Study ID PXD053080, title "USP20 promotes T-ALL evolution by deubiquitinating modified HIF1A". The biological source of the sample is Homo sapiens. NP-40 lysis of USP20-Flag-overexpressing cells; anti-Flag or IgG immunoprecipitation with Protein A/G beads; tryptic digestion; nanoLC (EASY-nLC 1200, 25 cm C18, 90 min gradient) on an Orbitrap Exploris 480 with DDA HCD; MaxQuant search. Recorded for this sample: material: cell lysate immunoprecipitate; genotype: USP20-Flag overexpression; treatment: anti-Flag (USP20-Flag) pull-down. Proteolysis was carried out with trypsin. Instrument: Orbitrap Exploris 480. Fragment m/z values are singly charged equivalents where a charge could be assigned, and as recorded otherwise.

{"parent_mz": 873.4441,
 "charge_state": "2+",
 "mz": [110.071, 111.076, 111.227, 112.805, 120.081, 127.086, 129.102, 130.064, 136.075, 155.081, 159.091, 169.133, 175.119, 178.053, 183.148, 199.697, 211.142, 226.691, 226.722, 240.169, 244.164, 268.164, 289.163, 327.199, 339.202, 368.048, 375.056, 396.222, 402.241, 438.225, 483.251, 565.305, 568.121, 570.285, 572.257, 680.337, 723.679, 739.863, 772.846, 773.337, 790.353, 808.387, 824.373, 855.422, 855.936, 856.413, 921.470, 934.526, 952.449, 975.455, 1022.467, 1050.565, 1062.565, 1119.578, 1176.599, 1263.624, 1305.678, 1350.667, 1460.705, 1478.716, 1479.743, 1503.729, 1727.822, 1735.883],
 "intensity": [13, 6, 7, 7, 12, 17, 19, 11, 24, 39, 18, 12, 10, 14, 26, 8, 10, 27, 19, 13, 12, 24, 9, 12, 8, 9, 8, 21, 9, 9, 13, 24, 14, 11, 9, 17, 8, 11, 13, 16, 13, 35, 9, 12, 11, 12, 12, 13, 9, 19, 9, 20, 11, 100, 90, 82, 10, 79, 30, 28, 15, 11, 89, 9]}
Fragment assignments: 127.086 = a2+, 136.075 = imm. Y, 155.081 = b2+, 175.119 = y1+, 183.148 = internal PI-CO, 211.142 = internal PI, 240.169 = a3+, 268.164 = b3+, 289.163 = y2+, 339.202 = internal PIQ, 396.222 = b4+, 402.241 = y3+, 483.251 = b5+, 565.305 = y4+, 570.285 = b6+, 680.337 = y5+, 739.863 = y13++, 808.387 = y6+, 921.470 = y7+, 1119.578 = y9+, 1176.599 = y10+, 1263.624 = y11+, 1350.667 = y12+, 1460.705 = y13-H2O+, 1478.716 = y13+
Peptide call: GPIQSSGPTIQDYLNR
Conf.: probable
Other contenders: none found
Theoretical neutral mass: 1744.8744 Da
Bond coverage: 13 of 15
Neutral mass: 1744.874 Da
Residues whose order the peaks leave open: G1-P2, P8-T9